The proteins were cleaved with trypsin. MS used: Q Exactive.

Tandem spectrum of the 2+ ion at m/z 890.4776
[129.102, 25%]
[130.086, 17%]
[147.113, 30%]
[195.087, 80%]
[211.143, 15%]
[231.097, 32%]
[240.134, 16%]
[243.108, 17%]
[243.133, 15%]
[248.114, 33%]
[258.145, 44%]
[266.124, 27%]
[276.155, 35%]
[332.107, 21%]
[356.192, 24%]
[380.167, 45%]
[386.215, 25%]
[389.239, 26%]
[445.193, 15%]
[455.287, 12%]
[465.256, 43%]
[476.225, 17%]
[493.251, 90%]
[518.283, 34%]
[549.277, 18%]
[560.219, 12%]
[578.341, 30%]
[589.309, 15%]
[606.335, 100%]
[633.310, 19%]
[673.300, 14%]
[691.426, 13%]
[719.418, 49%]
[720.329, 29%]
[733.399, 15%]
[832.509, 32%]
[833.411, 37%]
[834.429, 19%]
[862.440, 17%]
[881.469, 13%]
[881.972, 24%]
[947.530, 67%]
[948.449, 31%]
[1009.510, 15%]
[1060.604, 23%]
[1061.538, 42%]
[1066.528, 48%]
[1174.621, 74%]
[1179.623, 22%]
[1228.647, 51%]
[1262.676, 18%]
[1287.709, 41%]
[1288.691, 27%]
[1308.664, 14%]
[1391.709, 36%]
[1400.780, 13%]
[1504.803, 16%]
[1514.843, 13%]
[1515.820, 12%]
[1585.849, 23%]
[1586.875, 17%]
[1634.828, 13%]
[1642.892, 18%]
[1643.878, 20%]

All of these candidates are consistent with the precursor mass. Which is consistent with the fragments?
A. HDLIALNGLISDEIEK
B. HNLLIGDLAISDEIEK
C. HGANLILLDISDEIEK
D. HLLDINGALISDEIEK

HGANLILLDISDEIEK, labeled C.

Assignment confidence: secure, 99%
Fragment ions:
- y1-H2O, 129.10
- y1-NH3, 130.09
- y1, 147.11
- b2, 195.09
- GAN internal, 243.11
- EI internal, 243.13
- b3-H2O, 248.11
- y2-H2O, 258.15
- b3, 266.12
- y2, 276.16
- SDE internal, 332.11
- GANL internal, 356.19
- b4, 380.17
- y3, 389.24
- ISDE internal, 445.19
- ILLD internal, 455.29
- b9-H2O++, 465.26
- b5-NH3, 476.23
- b5, 493.25
- y4, 518.28
- a6, 578.34
- b6-NH3, 589.31
- b6, 606.34
- y5, 633.31
- a7, 691.43
- b7, 719.42
- y6, 720.33
- b8, 832.51
- y7, 833.41
- p-H2O++, 881.47
- p-NH3++, 881.97
- b9, 947.53
- y8, 948.45
- b10, 1060.60
- y9, 1061.54
- y10, 1174.62
- b12, 1262.68
- y11, 1287.71
- b13, 1391.71
- y12, 1400.78
- b14, 1504.80
- y13, 1514.84
- y14, 1585.85
- y15, 1642.89
Further peaks fit a co-eluting peptide: TELEELGFEALYPNR, charge 2, m/z 890.94; its peaks: b2 231.10, y3 386.22, y4 549.28, y6 733.40, y7 862.44, y8 1009.51, y9 1066.53, y11 1308.66